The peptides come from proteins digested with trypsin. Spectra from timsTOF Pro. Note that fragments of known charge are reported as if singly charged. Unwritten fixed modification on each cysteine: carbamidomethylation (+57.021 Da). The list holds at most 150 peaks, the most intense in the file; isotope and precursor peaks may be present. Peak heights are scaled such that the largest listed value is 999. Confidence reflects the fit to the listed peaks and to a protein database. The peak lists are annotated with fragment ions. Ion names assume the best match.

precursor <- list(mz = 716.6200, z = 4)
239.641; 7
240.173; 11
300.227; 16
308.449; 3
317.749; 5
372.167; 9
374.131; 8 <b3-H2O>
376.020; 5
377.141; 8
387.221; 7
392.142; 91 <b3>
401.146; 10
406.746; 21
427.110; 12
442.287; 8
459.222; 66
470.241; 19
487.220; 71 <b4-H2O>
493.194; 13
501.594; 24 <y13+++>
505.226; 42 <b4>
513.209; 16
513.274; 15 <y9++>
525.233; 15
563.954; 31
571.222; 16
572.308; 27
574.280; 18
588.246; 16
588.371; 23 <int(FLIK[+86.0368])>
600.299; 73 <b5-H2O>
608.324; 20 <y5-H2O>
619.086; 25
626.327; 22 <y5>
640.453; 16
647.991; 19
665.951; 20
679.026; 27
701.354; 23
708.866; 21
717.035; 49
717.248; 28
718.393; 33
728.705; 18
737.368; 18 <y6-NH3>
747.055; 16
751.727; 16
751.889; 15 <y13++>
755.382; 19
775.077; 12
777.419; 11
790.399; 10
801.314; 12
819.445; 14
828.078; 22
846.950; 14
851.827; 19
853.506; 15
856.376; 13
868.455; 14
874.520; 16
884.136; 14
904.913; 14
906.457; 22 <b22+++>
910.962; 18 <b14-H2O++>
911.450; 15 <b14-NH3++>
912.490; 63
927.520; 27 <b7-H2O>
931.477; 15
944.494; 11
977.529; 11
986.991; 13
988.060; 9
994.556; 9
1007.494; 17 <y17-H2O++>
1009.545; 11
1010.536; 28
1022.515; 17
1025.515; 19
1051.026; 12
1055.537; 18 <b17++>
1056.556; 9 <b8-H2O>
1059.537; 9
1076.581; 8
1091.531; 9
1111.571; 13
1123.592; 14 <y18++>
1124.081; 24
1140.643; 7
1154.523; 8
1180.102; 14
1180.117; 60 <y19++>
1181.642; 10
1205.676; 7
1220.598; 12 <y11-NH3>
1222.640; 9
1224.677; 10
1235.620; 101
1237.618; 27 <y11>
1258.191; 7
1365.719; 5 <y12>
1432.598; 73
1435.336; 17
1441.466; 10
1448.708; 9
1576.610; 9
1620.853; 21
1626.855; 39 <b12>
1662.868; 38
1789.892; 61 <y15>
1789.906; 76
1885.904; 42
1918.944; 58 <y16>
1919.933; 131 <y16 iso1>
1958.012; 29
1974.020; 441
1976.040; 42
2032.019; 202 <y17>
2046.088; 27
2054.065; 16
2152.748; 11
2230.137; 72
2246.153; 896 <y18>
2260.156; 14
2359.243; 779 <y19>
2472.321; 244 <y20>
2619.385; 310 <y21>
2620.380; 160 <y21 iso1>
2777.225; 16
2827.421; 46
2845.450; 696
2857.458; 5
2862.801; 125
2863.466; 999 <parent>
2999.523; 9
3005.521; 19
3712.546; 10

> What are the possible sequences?
EDFLIK[+86.0368]IETWHKPDLGTQENVHK, 0.90

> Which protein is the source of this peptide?
Phosphatidylinositol transfer protein alpha isoform (Pitpna, P53810), residues 106 to 128.

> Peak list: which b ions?
b3, b4, b12, b17 and b22.